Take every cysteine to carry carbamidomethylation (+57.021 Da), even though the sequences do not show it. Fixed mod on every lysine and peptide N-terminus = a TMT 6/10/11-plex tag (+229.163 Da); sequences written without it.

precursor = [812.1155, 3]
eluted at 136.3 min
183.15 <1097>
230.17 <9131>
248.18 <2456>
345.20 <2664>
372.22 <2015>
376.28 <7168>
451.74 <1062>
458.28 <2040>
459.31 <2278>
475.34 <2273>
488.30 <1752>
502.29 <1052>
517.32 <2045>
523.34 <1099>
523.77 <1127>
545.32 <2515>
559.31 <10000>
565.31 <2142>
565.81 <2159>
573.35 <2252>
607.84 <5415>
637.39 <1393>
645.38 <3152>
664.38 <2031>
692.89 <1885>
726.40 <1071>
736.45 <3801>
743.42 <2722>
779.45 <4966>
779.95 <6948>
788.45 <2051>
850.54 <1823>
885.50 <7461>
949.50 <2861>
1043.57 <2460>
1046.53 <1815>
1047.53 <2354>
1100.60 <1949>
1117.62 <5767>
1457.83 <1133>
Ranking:
- VREEIFNPLGTPSQNM(ox)K | fairly high, 90%
PTMs: oxidation on M16 | Calculated monoisotopic mass: 2433.3092 Da | Precursor error: +6.4 ppm | Intensity explained: 57% | Bond coverage: 8 of 16 | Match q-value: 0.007 | From protein: Interferon-induced GTP-binding protein Mx2 (MX2, P20592) | Order not shown by the fragments: V1-E4, I5-F6, P12-M16
Peak labels:
559.31  b(7)++
230.17  intact tag
885.50  y(6)-CH4SO
376.28  y(1)
1117.62  b(7)
607.84  b(8)++
949.50  y(6)
743.42  b(4)
1043.57  y(8)-CH4SO
459.31  y(2)-CH4SO
573.35  y(3)-CH4SO
788.45  y(5)-CH4SO
664.38  b(9)++
372.22  b(4)++
1100.60  b(7)-NH3
692.89  b(10)++
726.40  b(4)-NH3
502.29  b(6)++

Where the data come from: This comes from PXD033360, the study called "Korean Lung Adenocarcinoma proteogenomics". Sample from Homo sapiens. Sample conditions: material: lung tissue; clinical group: never-smoker lung adenocarcinoma without EGFR or ALK alteration; extract: tryptic peptides, high-pH reversed-phase fraction, global proteome; fraction: 4. Proteolytic enzyme: trypsin. Instrument used: Q Exactive. Fragmentation used: HCD.